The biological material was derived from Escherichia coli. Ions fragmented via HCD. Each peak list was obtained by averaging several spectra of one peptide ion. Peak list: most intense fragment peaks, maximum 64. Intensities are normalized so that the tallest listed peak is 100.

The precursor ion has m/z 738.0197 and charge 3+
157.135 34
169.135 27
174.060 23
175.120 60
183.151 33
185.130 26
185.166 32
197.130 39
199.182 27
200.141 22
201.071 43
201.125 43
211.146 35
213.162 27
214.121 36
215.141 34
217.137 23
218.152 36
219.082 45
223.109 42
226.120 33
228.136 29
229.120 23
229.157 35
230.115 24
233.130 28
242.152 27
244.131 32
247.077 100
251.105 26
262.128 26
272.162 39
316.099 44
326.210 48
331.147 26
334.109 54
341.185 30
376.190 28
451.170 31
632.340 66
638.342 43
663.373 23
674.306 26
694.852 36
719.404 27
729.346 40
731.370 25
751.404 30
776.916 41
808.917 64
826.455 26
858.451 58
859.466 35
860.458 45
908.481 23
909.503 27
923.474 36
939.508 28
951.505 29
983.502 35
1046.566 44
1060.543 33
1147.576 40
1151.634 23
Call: MDSYVDLLQSHGGSM[+15.9949]IMLAK
Posterior probability: 55%
Also possible: MDSYVDLLQSHGGSMIM[+15.9949]LAK, probability 40%
These differ only in where the modification sits.
From protein: Fumarate hydratase class I, anaerobic (fumB, P14407) | Protein positions: 444-463
Fragment assignments (top candidate):
y2-H2O	200.141
y2-NH3	201.125
y2	218.152
a2	219.082
b2	247.077
b3-H2O	316.099
b3	334.109
y13^2	694.852
y14-CH4SO^2	719.404
y14^2	751.404
y15-CH4SO^2	776.916
y15^2	808.917
y16-CH4SO^2	826.455
y16^2	858.451
y9-CH4SO	859.466
y9	923.474
y18-CH4SO^2	951.505
y18^2	983.502
y10	1060.543
y11	1147.576